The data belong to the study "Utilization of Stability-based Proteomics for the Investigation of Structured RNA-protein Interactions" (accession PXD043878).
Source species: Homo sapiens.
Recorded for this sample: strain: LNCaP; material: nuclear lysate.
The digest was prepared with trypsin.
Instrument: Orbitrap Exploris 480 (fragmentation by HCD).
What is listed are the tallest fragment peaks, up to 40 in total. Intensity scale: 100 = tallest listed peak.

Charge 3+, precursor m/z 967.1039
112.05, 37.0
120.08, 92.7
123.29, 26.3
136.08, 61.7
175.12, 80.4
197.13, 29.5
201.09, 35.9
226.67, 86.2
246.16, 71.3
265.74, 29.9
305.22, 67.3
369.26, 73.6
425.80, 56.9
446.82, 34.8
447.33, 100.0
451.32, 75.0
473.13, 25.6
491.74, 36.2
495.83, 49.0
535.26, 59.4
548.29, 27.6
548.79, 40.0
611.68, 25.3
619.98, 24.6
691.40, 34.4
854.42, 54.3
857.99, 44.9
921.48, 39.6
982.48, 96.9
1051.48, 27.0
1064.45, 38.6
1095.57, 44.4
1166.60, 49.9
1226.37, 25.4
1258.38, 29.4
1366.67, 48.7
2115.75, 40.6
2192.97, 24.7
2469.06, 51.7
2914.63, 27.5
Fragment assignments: 175.12: y1 +R, 854.42: b7, 982.48: b8 +Q, 491.74: b8++, 1095.57: b9 +L, 548.29: b9++, 1166.60: b10 +A, 1366.67: b12 +AE, 535.26: y4-CH4SO, 136.08: immonium Y
Peptide: [Acetyl]-MDPLRAQQLAAELEVEM[Oxidation]MADM[Oxidation]YNR (0.35) / [Acetyl]-MDPLRAQQLAAELEVEM[Oxidation]M[Oxidation]ADMYNR (0.30) / [Acetyl]-MDPLRAQQLAAELEVEMM[Oxidation]ADM[Oxidation]YNR (0.25)
These differ only in where the modification sits.
Protein's organism: Homo sapiens